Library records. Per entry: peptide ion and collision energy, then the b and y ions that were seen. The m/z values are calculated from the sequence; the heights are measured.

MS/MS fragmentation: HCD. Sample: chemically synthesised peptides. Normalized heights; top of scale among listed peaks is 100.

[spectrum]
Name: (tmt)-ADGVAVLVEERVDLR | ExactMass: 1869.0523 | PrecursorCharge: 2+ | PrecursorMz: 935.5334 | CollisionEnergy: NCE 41
# ProductMz	I(rel) [%]	Annotation
175.119	30.0	y1
288.203	100.0	y2
301.207	16.0	b1
403.230	3.0	y3
416.234	45.0	b2
473.256	21.0	b3
502.298	6.0	y4
572.324	23.0	b4
643.361	33.0	b5
658.399	3.0	y5
684.888	3.0	b11++
727.920	6.0	y13++
742.430	27.0	b6
787.442	4.0	y6
791.936	11.0	b13++
848.478	2.0	b14++
855.514	16.0	b7
954.582	6.0	b8
1083.625	3.0	b9
1212.667	1.0	b10
1298.743	4.0	y11
1454.833	1.0	y13
1582.864	3.0	b13

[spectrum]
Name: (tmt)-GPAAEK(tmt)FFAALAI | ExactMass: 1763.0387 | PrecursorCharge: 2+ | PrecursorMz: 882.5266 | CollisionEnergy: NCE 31
# ProductMz	I(rel) [%]	Annotation
203.139	1.0	y2
287.192	7.0	b1
455.282	2.0	b3
506.813	4.0	b6++
526.319	2.0	b4
580.347	6.0	b7++
653.882	17.0	b8++
655.361	3.0	b5
689.400	36.0	b9++
724.919	75.0	b10++
781.461	100.0	b11++
816.979	87.0	b12++
1109.692	2.0	y8
1159.688	1.0	b7
1238.735	1.0	y9
1477.862	1.0	y12

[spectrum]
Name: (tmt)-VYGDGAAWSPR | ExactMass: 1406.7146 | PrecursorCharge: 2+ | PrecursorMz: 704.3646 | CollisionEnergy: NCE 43
# ProductMz	I(rel) [%]	Annotation
175.119	52.9	y1
272.172	69.1	y2
329.239	100.0	b1
359.204	22.1	y3
492.302	22.1	b2
545.283	10.3	y4
549.323	10.3	b3
616.320	5.9	y5
664.350	41.2	b4
687.357	1.5	y6
721.372	36.8	b5
744.379	88.2	y7
792.409	55.9	b6
859.406	2.9	y8
863.446	38.2	b7
916.427	10.3	y9
1049.525	4.4	b8
1079.490	16.2	y10
1233.610	4.4	b10

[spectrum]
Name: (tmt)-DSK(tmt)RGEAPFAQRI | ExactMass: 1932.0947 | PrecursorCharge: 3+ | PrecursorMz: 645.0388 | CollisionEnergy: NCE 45
# ProductMz	I(rel) [%]	Annotation
132.102	11.0	y1
288.203	13.0	y2
345.197	100.0	b1
395.247	9.0	b3++
416.262	9.0	y3
432.229	13.0	b2
473.298	18.0	b4++
487.299	8.0	y4
501.808	5.0	b5++
566.330	42.0	b6++
572.815	7.0	y10++
601.848	19.0	b7++
634.367	13.0	y5
650.375	23.0	b8++
723.909	45.0	b9++
731.420	28.0	y6
759.427	24.0	b10++
789.487	8.0	b3
802.457	42.0	y7
823.457	44.0	b11++
931.500	11.0	y8
988.521	20.0	y9

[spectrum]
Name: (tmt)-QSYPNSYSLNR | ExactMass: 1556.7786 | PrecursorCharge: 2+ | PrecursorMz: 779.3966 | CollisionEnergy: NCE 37
# ProductMz	I(rel) [%]	Annotation
175.119	57.0	y1
289.162	11.0	y2
358.229	77.0	b1
402.246	7.0	y3
445.261	77.0	b2
489.278	12.0	y4
608.324	100.0	b3
652.341	10.0	y5
705.377	3.0	b4
739.373	12.0	y6
819.420	24.0	b5
853.416	9.0	y7
906.452	30.0	b6
950.469	95.0	y8
1069.515	16.0	b7
1113.532	24.0	y9
1156.547	19.0	b8
1200.564	63.0	y10
1269.631	5.0	b9

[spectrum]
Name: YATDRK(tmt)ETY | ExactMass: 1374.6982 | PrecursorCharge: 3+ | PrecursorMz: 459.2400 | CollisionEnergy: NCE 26
# ProductMz	I(rel) [%]	Annotation
182.081	5.0	y1
235.108	7.0	b2
283.129	2.0	y2
463.269	3.0	y5++
520.782	4.0	y6++
547.296	4.0	b7++
571.306	100.0	y7++
597.819	21.0	b8++
606.825	88.0	y8++

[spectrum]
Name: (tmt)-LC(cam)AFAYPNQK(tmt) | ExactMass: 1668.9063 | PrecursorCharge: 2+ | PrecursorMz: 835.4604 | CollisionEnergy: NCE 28
# ProductMz	I(rel) [%]	Annotation
343.254	32.0	b1
376.276	17.0	y1
503.285	17.0	b2
504.334	7.0	y2
574.322	21.0	b3
618.377	6.0	y3
715.430	100.0	y4
721.390	28.0	b4
792.428	47.0	b5
878.493	34.0	y5
949.530	18.0	y6
955.491	63.0	b6
1096.599	17.0	y7
1166.587	5.0	b8
1167.636	11.0	y8
1294.645	4.0	b9
1327.667	21.0	y9

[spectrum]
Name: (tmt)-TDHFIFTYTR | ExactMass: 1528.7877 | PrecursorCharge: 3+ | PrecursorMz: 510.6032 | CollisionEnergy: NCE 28
# ProductMz	I(rel) [%]	Annotation
175.119	4.0	y1
276.167	2.0	y2
292.156	70.0	b3++
344.177	1.0	y5++
365.690	97.0	b4++
422.232	27.0	b5++
439.230	10.0	y3
446.245	24.0	b2
474.253	1.0	y7++
495.766	5.0	b6++
540.278	33.0	y4
542.782	2.0	y8++
546.290	2.0	b7++
583.304	81.0	b3
687.346	100.0	y5
730.372	14.0	b4
800.430	46.0	y6
843.456	2.0	b5
947.499	7.0	y7

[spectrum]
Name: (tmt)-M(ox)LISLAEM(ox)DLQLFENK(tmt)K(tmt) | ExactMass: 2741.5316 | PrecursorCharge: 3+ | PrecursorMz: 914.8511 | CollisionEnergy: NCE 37
# ProductMz	I(rel) [%]	Annotation
367.270	6.0	y2++
376.276	58.0	y1
377.206	30.0	b1
424.292	32.0	y3++
488.813	11.0	y4++
490.290	23.0	b2
562.347	40.0	y5++
603.374	43.0	b3
618.889	30.0	y6++
682.919	25.0	y7++
690.406	25.0	b4
733.534	20.0	y2
739.461	100.0	y8++
796.974	14.0	y9++
803.490	33.0	b5
847.577	35.0	y3
870.492	15.0	y10++
874.527	32.0	b6
970.532	6.0	y12++
976.619	41.0	y4
1003.570	18.0	b7
1070.590	5.0	y14++
1123.688	80.0	y5
1183.674	10.0	y16++
1236.772	44.0	y6
1265.632	7.0	b9
1364.830	21.0	y7
1477.914	8.0	y8
1592.941	8.0	y9

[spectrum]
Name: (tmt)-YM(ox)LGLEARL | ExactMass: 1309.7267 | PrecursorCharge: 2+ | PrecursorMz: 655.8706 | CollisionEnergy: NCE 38
# ProductMz	I(rel) [%]	Annotation
288.203	4.2	y2
359.240	100.0	y3
393.234	41.7	b1
488.283	4.2	y4
540.269	12.5	b2
590.323	8.3	b8++
658.388	16.7	y6
710.374	12.5	b4
771.472	12.5	y7
823.459	8.3	b5
952.501	8.3	b6

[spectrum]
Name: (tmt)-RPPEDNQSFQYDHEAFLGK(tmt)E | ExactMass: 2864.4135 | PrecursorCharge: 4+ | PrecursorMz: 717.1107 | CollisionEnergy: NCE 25
# ProductMz	I(rel) [%]	Annotation
338.216	1.0	y4++
355.213	2.0	b4++
386.271	1.0	b1
412.727	31.6	b5++
469.748	2.0	b6++
505.318	6.1	y2
511.790	1.0	y7++
533.778	2.0	b7++
562.340	52.1	y3
577.294	3.1	b8++
580.319	13.3	y8++
600.632	1.0	y13+++
615.290	31.6	b13+++
637.833	2.0	y9++
643.318	1.0	y14+++
650.828	4.1	b9++
658.304	95.9	b14+++
675.424	30.6	y4
681.983	100.0	b15+++
714.857	8.2	b10++
719.364	1.0	y10++
731.006	51.0	b16+++
768.701	21.4	b17+++
787.708	3.1	b18+++
796.389	3.1	b11++
822.492	19.4	y5
853.902	19.4	b12++
893.529	17.3	y6
922.432	1.0	b13++
1021.495	4.1	y15++
1022.572	6.1	y7

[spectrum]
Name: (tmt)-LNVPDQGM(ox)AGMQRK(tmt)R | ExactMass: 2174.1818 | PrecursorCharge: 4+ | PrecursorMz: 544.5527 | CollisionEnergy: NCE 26
# ProductMz	I(rel) [%]	Annotation
457.297	40.0	b2
469.922	100.0	y10+++
538.321	20.0	y7++
540.615	40.0	y12+++
556.366	80.0	b3
640.350	20.0	y9++
768.445	40.0	b5